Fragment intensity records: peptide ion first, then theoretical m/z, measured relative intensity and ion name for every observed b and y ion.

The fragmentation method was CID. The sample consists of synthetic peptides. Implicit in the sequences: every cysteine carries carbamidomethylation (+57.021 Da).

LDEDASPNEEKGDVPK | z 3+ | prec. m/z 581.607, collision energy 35
757.852 100% [y14(2+)]
693.331 36% [y13(2+)]
815.366 35% [y15(2+)]
600.299 31% [y11(2+)]
556.783 23% [y10(2+)]
635.817 20% [y12(2+)]
229.118 12% [b2]
544.225 5% [b5]
473.188 4% [b4]
358.161 4% [b3]
700.794 3% [b13(2+)]
343.234 2% [y3]
508.256 2% [y9(2+)]
631.257 1% [b6]
386.714 1% [y7(2+)]
244.166 1% [y2]
515.282 1% [y5]
772.420 1% [y7]
322.192 1% [y6(2+)]
971.395 1% [b9]
643.281 1% [b12(2+)]
643.377 1% [y6]
1112.558 1% [y10]
451.235 1% [y8(2+)]
458.261 1% [y4]
901.463 1% [y8]
1100.438 1% [b10]
258.145 1% [y5(2+)]
1015.505 1% [y9]
728.310 1% [b7]
1199.590 1% [y11]

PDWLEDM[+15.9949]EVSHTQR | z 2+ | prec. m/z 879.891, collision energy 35
773.851 100% [y12(2+)]
628.316 73% [y5]
756.320 35% [b6]
1003.463 35% [y8]
1118.490 31% [y9]
1247.532 22% [y10]
541.284 21% [y4]
1131.466 21% [b9]
856.427 17% [y7]
831.365 17% [y13(2+)]
727.385 17% [y6]
399.166 15% [b3]
404.225 15% [y3]
641.293 13% [b5]
1355.557 12% [b11]
1032.398 10% [b8]
512.250 10% [b4]
1218.498 9% [b10]
1360.616 8% [y11]
1456.605 7% [b12]
1584.663 6% [b13]
303.178 5% [y2]
678.282 5% [b11(2+)]
624.270 4% [y10(2+)]
680.812 4% [y11(2+)]
903.355 2% [b7]
1546.695 2% [y12]
502.235 2% [y8(2+)]
559.748 2% [y9(2+)]
1661.722 1% [y13]

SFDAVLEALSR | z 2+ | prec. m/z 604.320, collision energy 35
688.399 100% [y6]
575.315 65% [y5]
262.151 48% [y2]
946.488 46% [b9]
520.240 44% [b5]
446.272 37% [y4]
973.531 28% [y9]
375.235 28% [y3]
787.467 27% [y7]
633.324 24% [b6]
762.367 20% [b7]
833.404 17% [b8]
421.172 16% [b4]
1033.520 13% [b10]
350.135 12% [b3]
858.504 10% [y8]
235.108 9% [b2]
175.119 4% [y1]
487.269 2% [y9(2+)]
560.803 1% [y10(2+)]
394.237 1% [y7(2+)]
288.161 1% [y5(2+)]

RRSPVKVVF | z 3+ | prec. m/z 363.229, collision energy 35
461.801 100% [b8(2+)]
166.086 24% [y1]
412.267 16% [b7(2+)]
344.723 6% [y6(2+)]
265.155 5% [y2]
200.624 3% [b3(2+)]
298.685 2% [b5(2+)]
157.108 2% [b2(2+)]
313.210 1% [b2]
388.239 1% [y7(2+)]
249.151 1% [b4(2+)]
688.439 1% [y6]
596.363 1% [b5]
492.318 1% [y4]
497.294 1% [b4]
466.290 1% [y8(2+)]
296.197 1% [y5(2+)]
362.732 1% [b6(2+)]
724.458 1% [b6]
591.386 1% [y5]
823.526 1% [b7]
775.471 1% [y7]

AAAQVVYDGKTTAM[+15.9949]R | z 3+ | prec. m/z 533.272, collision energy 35
728.367 100% [y13(2+)]
628.819 46% [y11(2+)]
579.285 45% [y10(2+)]
692.848 24% [y12(2+)]
390.705 10% [y7(2+)]
441.246 10% [b5]
448.219 6% [y8(2+)]
342.177 5% [b4]
595.287 5% [y5]
763.885 5% [y14(2+)]
214.119 4% [b3]
540.314 2% [b6]
494.239 2% [y4]
818.404 2% [b8]
703.377 2% [b7]
393.191 2% [y3]
552.788 1% [b11(2+)]
502.264 1% [b10(2+)]
780.403 1% [y7]
298.147 1% [y5(2+)]
603.312 1% [b12(2+)]
1003.521 1% [b10]
362.195 1% [y6(2+)]
322.154 1% [y2]
895.430 1% [y8]
197.099 1% [y3(2+)]
175.119 1% [y1]
875.426 1% [b9]
638.830 1% [b13(2+)]
1058.494 1% [y9]
1104.568 1% [b11]
723.382 1% [y6]
247.623 1% [y4(2+)]
1256.630 1% [y11]
1205.616 1% [b12]
1157.562 1% [y10]

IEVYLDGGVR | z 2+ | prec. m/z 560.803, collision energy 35
878.473 100% [y8]
779.405 65% [y7]
243.134 47% [b2]
616.341 31% [y6]
503.257 27% [y5]
342.202 18% [b3]
388.230 14% [y4]
618.350 12% [b5]
505.266 12% [b4]
439.740 9% [y8(2+)]
733.377 8% [b6]
504.261 6% [y9(2+)]
1007.516 4% [y9]
946.488 4% [b9]
331.209 3% [y3]
790.398 2% [b7]
175.119 1% [y1]
274.187 1% [y2]
847.420 1% [b8]
390.206 1% [y7(2+)]
308.674 1% [y6(2+)]
252.132 1% [y5(2+)]